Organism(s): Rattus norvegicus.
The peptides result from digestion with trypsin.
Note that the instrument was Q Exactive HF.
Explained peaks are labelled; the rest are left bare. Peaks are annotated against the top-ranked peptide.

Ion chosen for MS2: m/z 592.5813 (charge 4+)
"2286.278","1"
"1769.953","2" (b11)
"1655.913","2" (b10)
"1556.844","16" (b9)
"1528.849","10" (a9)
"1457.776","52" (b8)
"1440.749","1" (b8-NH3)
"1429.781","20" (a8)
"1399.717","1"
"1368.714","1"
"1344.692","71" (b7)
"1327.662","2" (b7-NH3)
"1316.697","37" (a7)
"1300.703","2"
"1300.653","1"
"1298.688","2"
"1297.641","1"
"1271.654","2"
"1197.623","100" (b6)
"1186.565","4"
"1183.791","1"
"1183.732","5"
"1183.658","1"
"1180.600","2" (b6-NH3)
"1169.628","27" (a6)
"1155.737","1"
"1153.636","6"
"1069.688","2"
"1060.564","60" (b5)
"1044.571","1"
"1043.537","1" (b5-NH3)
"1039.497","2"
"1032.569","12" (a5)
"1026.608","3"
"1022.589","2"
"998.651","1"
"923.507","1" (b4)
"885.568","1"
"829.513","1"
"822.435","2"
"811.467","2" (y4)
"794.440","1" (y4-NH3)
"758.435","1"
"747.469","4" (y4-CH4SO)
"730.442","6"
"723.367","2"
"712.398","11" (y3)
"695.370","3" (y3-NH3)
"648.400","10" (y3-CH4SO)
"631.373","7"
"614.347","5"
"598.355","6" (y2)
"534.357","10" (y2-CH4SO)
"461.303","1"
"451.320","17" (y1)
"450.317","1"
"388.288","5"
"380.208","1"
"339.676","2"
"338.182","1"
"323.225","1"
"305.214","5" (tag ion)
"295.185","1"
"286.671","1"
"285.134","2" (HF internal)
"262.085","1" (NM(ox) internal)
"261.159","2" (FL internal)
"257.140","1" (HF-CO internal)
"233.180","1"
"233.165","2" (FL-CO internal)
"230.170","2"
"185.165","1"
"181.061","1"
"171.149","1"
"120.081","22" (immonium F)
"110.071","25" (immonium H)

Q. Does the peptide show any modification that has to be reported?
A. Yep: a TMTpro tag on the N-terminus, oxidation on M12 and a TMTpro tag on K13.

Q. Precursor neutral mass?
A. The neutral mass is 2366.296 Da, from (m/z − 1.00728) × 4.

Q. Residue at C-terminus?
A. Lysine [K].

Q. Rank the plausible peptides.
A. (tmtpro)-FREWHHFLVVNM(ox)K(tmtpro) - 99%

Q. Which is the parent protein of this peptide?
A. Phosphatidylethanolamine-binding protein 1 (Pebp1, P31044), residues 81 to 93.